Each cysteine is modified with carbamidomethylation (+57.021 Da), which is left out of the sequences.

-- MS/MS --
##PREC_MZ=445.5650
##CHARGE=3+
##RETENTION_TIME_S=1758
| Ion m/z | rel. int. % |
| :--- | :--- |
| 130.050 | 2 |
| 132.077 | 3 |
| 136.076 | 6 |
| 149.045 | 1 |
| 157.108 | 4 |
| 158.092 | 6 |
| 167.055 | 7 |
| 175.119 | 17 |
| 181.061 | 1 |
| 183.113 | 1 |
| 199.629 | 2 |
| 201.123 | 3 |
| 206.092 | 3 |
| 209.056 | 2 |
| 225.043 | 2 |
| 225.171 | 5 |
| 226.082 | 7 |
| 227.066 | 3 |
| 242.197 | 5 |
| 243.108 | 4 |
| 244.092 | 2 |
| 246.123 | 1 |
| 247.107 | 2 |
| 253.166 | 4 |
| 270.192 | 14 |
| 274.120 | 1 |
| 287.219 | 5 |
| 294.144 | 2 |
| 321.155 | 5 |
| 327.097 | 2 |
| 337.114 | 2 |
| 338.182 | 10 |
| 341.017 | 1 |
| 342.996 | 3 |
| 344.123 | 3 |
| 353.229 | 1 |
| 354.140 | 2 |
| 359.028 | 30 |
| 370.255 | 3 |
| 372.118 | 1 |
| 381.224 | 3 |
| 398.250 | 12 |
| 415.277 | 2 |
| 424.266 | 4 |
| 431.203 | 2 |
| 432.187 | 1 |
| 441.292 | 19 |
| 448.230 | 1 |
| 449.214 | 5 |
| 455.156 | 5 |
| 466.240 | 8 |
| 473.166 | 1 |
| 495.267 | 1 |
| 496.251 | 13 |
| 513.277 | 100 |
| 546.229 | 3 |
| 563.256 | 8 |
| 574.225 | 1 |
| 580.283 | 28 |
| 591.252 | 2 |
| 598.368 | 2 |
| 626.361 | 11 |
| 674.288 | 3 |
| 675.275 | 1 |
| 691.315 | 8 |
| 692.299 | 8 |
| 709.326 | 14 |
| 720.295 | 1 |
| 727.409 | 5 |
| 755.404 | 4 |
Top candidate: RLQDLENQYR
Probability: 0.99
Modifications: none
Intensity explained: 69%
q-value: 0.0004
From protein: Kinesin-like protein KIF1C (KIF1C, O43896)
Location: 646-655
Order not fixed by the main ion series: R1-L2
Annotation: 175.119 [y1] | 338.182 [y2] | 466.240 [y3] | 580.283 [y4] | 709.326 [y5] | 270.192 [b2] | 398.250 [b3] | 199.629 [b3(2+)] | 513.277 [b4] | 626.361 [b5] | 755.404 [b6] | 157.108 [y1-18] | 158.092 [y1-17] | 321.155 [y2-17] | 448.230 [y3-18] | 449.214 [y3-17] | 563.256 [y4-17] | 691.315 [y5-18] | 692.299 [y5-17] | 253.166 [b2-17] | 381.224 [b3-17] | 495.267 [b4-18] | 496.251 [b4-17] | 242.197 [a2] | 370.255 [a3] | 598.368 [a5] | 727.409 [a6] | 243.108 [int NQ] | 244.092 [int QD] | 136.076 [imm Y]

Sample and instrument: Cleaved with trypsin. Note that the instrument was Orbitrap Fusion.